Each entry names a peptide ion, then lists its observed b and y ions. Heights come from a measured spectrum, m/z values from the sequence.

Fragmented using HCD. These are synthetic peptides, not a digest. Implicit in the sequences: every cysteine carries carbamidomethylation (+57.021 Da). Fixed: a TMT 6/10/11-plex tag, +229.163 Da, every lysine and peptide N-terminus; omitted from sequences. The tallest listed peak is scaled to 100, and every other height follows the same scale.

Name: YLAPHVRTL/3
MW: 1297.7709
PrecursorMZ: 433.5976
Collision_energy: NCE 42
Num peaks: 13
132.102 2 y1
233.150 4 y2
313.193 10 y5^2
361.719 2 y6^2
389.251 8 y3
393.234 100 b1
406.237 1 b5^2
488.319 27 y4
506.318 62 b2
577.355 36 b3
625.378 19 y5
722.431 10 y6
793.468 2 y7

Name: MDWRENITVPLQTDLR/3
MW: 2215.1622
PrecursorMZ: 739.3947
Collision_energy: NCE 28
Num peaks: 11
175.119 7 y1
288.203 100 y2
421.740 4 y7^2
476.238 67 b2
638.321 4 b8^2
687.856 19 b9^2
792.924 4 b11^2
842.473 15 y7
856.953 4 b12^2
870.973 78 y14^2
964.991 74 b14^2

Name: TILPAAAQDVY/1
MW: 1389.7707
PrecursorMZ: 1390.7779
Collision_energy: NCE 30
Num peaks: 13
331.218 37 b1
444.302 85 b2
524.235 1 y4
557.386 100 b3
654.439 4 b4
725.476 17 b5
796.513 16 b6
834.399 6 y8
867.550 9 b7
947.483 1 y9
995.609 4 b8
1110.636 12 b9
1209.704 3 b10

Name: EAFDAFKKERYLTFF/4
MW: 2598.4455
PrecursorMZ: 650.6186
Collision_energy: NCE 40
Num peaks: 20
166.086 48 y1
313.155 22 y2
359.213 31 b1
430.250 24 b2
542.327 7 b8^3
577.318 23 b3
585.341 15 b9^3
634.358 8 b7^2
636.710 56 y11^3
637.375 32 b10^3
692.345 100 b4
724.075 17 y13^3
729.424 10 b12^3
747.754 10 y14^3
763.107 9 b13^3
846.451 9 y6
877.508 19 b9^2
955.559 5 b10^2
1012.074 5 y12^2
1085.609 6 y13^2

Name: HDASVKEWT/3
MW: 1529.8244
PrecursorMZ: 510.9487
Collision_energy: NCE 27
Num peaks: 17
120.066 3 y1
241.632 4 b2^2
277.150 7 b3^2
306.145 6 y2
320.666 8 b4^2
367.229 2 b1
370.200 1 b5^2
482.256 4 b2
548.829 35 b6^2
553.293 4 b3
613.351 100 b7^2
640.325 9 b4
706.390 9 b8^2
739.394 1 b5
792.445 10 y4
891.514 2 y5
978.546 2 y6

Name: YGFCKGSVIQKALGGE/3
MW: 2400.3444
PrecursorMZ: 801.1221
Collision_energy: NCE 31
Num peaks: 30
148.060 8 y1
205.082 3 y2
262.103 8 y3
375.187 5 y4
393.234 47 b1
446.225 8 y5
450.255 13 b2
522.816 3 y8^2
557.810 34 b5^2
586.320 18 b6^2
597.323 13 b3
629.836 55 b7^2
679.371 100 b8^2
735.913 79 b9^2
757.354 8 b4
799.942 42 b10^2
803.482 26 y6
823.006 11 y12^2
903.021 16 y13^2
931.541 29 y7
976.556 5 y14^2
978.571 11 b11^2
1005.066 39 y15^2
1014.089 5 b12^2
1044.625 24 y8
1114.612 11 b5
1143.693 8 y9
1230.725 3 y10
1287.747 5 y11
1357.734 3 b8